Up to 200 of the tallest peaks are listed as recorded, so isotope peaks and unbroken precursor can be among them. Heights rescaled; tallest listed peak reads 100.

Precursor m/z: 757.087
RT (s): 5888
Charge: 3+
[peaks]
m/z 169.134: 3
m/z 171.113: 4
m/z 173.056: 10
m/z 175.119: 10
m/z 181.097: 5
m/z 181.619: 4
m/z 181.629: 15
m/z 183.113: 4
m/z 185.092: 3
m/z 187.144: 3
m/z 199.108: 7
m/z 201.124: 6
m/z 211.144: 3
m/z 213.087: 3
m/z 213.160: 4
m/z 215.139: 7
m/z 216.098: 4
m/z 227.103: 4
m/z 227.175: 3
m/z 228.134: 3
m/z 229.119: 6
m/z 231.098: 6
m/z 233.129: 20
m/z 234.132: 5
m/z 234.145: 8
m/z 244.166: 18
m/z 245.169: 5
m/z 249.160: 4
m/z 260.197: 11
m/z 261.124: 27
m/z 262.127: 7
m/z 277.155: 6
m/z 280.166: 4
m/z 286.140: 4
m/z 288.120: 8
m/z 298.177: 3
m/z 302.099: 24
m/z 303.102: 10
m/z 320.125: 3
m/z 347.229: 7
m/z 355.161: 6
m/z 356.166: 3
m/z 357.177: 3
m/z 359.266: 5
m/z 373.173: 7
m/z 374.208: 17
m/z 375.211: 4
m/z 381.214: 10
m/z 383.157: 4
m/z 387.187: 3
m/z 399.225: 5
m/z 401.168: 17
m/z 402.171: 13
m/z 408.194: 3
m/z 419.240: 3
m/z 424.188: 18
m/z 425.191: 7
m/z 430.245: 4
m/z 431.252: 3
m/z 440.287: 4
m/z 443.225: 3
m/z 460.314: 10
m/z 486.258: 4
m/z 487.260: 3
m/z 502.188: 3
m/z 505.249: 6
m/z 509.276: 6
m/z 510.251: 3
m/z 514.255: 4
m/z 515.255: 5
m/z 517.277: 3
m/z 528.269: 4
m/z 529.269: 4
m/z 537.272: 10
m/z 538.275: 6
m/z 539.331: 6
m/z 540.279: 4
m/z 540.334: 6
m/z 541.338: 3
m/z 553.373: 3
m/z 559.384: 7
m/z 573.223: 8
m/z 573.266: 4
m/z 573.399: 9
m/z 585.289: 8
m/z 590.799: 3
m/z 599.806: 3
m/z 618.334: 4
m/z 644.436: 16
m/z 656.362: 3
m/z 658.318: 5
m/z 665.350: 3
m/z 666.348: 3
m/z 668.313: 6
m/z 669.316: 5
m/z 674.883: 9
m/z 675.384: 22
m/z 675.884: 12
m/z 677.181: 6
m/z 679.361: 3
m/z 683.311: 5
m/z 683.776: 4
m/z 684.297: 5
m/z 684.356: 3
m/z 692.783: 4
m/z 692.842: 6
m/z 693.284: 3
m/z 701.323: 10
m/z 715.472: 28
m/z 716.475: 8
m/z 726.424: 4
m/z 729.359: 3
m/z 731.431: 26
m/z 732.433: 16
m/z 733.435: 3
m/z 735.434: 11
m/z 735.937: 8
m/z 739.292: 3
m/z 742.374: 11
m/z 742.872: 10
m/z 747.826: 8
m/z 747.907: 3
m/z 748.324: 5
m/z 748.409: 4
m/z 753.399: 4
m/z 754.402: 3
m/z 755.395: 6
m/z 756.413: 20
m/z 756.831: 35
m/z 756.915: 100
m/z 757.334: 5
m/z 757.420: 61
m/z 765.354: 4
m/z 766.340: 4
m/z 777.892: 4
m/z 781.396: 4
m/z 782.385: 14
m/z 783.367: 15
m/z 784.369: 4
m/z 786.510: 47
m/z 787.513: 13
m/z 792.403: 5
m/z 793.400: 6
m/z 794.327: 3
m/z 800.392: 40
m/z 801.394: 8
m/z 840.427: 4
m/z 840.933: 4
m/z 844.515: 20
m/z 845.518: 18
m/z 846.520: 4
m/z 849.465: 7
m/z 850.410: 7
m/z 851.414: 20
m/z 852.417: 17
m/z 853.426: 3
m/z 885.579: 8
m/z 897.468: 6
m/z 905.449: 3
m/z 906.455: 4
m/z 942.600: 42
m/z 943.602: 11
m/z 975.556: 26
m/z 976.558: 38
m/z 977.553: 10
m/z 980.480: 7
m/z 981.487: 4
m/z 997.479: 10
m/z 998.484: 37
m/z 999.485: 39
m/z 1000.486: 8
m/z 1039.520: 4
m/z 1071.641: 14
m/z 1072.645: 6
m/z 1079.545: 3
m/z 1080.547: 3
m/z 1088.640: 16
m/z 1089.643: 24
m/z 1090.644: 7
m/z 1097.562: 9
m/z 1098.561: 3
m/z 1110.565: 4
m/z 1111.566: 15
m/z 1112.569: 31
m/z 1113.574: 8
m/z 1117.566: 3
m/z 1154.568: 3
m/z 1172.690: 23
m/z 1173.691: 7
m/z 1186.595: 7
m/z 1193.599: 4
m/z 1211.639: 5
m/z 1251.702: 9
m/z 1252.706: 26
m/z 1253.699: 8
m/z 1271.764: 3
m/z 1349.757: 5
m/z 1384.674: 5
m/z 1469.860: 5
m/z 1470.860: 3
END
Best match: AASQNTQVPTVTEGVAAALLLSK
Confidence in the match: confident
PTMs: none; Elemental formula: C98H169N27O34; Monoisotopic mass: 2268.2325 Da; Matched intensity: 30%; Bond coverage: 15 of 22; Precursor neutral mass: 2268.239 Da; Residues whose order the peaks leave open: A1-T6, P9-T10, S22-K23
Peak annotations: 234.145 y2, 347.229 y3, 460.314 y4, 573.399 y5, 644.436 y6, 715.472 y7, 786.510 y8, 885.579 y9, 942.600 y10, 1071.641 y11, 1172.690 y12, 1271.764 y13, 1469.860 y15, 735.434 y15^2, 573.266 b6, 701.323 b7, 800.392 b8, 998.484 b10, 1097.562 b11, 1384.674 b14, 726.424 y15-18^2, 683.311 b7-18, 684.297 b7-17, 782.385 b8-18, 783.367 b8-17, 980.480 b10-18, 1079.545 b11-18, 228.134 int(GVA), 280.166 int(VPT-18), 286.140 int(EGV), 288.120 int(TEG), 298.177 int(VPT), 357.177 int(EGVA), 387.187 int(VTEG), 399.225 int(PTVT), 443.225 int(NTQV), 528.269 int(PTVTE), 585.289 int(PTVTEG), 716.475 y7 13C, 735.937 y15^2 13C, 784.369 b8-17 13C, 787.513 y8 13C, 801.394 b8 13C, 943.602 y10 13C, 981.487 b10-18 13C, 999.485 b10 13C, 1000.486 b10 13C2, 1072.645 y11 13C, 1080.547 b11-18 13C, 1098.561 b11 13C, 1173.691 y12 13C, 1470.860 y15 13C
Further peaks fit a co-eluting peptide: YPYLMLGDSLVLK/2 at m/z 756.41, with 260.197 y2, 261.124 b2, 359.266 y3, 424.188 b3, 537.272 b4, 559.384 y5, 668.313 b5, 731.431 y7, 781.396 b6, 844.515 y8, 975.556 y9, 1088.640 y10, 1251.702 y11

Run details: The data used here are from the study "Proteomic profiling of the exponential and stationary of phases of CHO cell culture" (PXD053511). organism=Cricetulus griseus. Conditions of this sample: strain: CHO-K1GS (non-antibody producing); material: cell pellet; medium: CD FortiCHO with 4 mM L-glutamine; treatment: cycloheximide before harvest; dose: 100 µg/ml for 5 min; time: 96 h (exponential phase). Protein digestion was performed with trypsin. Fragmentation: HCD; instrument: Orbitrap Eclipse.